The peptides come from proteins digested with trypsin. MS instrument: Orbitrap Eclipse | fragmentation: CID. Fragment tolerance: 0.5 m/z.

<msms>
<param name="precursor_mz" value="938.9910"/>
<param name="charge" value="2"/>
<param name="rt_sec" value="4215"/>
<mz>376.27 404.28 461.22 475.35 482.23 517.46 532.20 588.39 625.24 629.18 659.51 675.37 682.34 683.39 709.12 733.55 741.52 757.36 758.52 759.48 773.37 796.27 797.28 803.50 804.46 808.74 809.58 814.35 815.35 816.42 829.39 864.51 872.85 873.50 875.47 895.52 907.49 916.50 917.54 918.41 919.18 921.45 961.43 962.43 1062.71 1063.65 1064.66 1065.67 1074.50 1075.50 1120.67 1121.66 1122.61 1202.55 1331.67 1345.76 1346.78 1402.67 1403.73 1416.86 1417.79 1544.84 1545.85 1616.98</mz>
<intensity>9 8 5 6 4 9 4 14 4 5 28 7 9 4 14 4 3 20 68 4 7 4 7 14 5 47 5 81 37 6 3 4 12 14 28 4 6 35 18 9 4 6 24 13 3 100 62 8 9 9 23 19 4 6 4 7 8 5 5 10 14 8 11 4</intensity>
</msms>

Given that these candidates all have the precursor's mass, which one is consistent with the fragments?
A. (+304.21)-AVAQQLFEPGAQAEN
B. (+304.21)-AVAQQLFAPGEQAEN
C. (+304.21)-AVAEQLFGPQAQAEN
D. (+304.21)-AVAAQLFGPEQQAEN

Option C.

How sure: secure, 99%
Annotation: 1063.65 = b7, 814.35 = y8, 1064.66 = b7 13C, 815.35 = y8 13C, 916.50 = b6, 961.43 = y9, 1120.67 = b8, 757.36 = y7, 1121.66 = b8 13C, 917.54 = b6 13C, 803.50 = b5, 962.43 = y9 13C, 1416.86 = b11, 1074.50 = y10, 376.27 = b1, 1544.84 = b12, 1345.76 = b10, 675.37 = b4, 797.28 = y8-NH3, 1202.55 = y11, 475.35 = b2, 804.46 = b5 13C, 461.22 = y4, 1403.73 = y13 13C, 1402.67 = y13, 1331.67 = y12, 532.20 = y5